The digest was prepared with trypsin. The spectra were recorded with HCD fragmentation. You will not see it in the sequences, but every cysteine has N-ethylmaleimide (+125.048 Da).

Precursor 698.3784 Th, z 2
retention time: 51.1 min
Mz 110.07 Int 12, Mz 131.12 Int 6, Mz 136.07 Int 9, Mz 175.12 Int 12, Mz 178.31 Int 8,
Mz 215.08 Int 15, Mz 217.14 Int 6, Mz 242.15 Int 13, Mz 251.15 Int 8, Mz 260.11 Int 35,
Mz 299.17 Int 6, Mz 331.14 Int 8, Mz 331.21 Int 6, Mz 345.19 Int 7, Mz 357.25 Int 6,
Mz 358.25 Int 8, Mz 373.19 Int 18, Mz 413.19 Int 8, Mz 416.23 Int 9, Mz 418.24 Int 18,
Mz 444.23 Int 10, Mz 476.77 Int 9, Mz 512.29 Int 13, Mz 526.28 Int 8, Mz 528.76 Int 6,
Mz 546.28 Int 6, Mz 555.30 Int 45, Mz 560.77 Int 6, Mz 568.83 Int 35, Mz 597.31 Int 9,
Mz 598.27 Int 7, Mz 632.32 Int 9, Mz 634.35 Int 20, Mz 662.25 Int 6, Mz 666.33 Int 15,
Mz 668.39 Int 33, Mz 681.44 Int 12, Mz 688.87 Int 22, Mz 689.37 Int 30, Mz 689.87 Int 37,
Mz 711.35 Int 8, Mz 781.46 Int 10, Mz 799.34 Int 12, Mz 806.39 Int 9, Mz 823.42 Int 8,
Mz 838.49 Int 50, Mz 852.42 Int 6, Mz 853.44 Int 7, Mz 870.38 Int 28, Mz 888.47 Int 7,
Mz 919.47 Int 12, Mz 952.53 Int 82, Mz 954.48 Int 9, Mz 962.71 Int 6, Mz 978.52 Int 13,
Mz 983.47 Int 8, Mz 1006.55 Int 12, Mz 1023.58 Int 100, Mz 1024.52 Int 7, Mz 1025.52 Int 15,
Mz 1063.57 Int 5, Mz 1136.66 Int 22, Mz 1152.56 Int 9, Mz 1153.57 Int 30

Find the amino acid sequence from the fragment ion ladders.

From precursor m/z 698.3784 and charge 2+, the neutral mass comes to 1394.742 Da.

The y ladder begins at 19.018 (water plus a proton) and is read from the C-terminus:
y1 175.12: +156.10 = R
y 331.21: +156.09 = a gap consistent with R, or G + V
y 418.24: +87.03 = S
y 555.30: +137.06 = H
y 668.39: +113.09 = L/I
y 781.46: +113.07 = L/I
y 838.49: +57.03 = G
y 952.53: +114.04 = N
y 1023.58: +71.05 = A
y 1136.66: +113.08 = L/I
Subtracting the last y ion from MH+: 259.09 = a gap consistent with M + Q

Starting from a proton (1.007), the b series reads from the N-terminus:
b 260.11: +259.10 = a gap consistent with M + Q
b 373.19: +113.08 = L/I
b 444.23: +71.04 = A
b 978.52: +534.29 = a stretch that the mass alone does not identify

Partial sequence: [259.10]LANGLLHS[156.09]R. L is written for L/I.

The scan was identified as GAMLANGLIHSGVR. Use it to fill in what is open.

GAM accounts for the 259.10 gap (calc. 259.099).
GV accounts for the 156.09 gap (calc. 156.090).
Calculated mass 1394.745 Da; observed 1394.742 Da.

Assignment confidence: 0.99
Annotation:
  110.07 imm. H
  175.12 y1
  251.15 internal IH
  260.11 b3
  299.17 internal LAN
  331.21 y3
  345.19 a4
  373.19 b4
  416.23 a5
  418.24 y4
  444.23 b5
  476.77 y9^2+
  512.29 y10^2+
  555.30 y5
  568.83 y11^2+
  634.35 y12^2+
  668.39 y6
  689.37 prec-H2O^2+
  689.87 prec-NH3^2+
  711.35 b8-NH3
  781.46 y7
  838.49 y8
  952.53 y9
  978.52 b10
  1006.55 y10-NH3
  1023.58 y10
  1136.66 y11